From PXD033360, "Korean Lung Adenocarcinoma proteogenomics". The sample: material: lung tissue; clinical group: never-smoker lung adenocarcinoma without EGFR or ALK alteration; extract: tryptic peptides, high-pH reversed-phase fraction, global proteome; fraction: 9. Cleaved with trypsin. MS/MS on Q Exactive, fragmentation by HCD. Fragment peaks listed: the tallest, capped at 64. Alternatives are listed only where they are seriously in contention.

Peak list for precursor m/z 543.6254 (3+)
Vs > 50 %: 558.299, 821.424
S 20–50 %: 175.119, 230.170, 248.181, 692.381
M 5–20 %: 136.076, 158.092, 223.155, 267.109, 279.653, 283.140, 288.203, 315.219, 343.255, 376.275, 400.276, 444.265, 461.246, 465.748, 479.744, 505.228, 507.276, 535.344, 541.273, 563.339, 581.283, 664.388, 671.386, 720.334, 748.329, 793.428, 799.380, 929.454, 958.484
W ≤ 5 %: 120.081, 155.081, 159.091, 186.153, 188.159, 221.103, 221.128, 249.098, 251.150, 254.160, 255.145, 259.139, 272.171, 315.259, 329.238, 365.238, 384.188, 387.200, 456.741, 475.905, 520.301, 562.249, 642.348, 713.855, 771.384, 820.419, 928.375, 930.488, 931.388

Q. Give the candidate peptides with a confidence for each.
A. (tmt)-LGYEEHIPGQTR 0.99

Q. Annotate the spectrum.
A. {"y1+ +R": 175.119, "y4+ +GQT": 461.246, "y5+ +P": 558.299, "y5++": 279.653, "y6+ +I": 671.386, "b1+ +(tmt)-L": 343.255, "b2+ +G": 400.276, "b3+ +Y": 563.339, "b4+ +E": 692.381, "b5+ +E": 821.424, "b6+ +H": 958.484, "b6++": 479.744, "y1-NH3+": 158.092, "y2-NH3+": 259.139, "y3-NH3+": 387.200, "y5-NH3+": 541.273, "a1+": 315.259, "a3+": 535.344, "a4+": 664.388, "a5+": 793.428, "a6+": 930.488, "PG internal": 155.081, "HI-CO internal": 223.155, "EH-H2O internal": 249.098, "HI internal": 251.150, "EH internal": 267.109, "PGQ internal": 283.140, "PGQT internal": 384.188, "imm Y": 136.076, "intact tag": 230.170}

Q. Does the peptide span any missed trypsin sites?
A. It has none.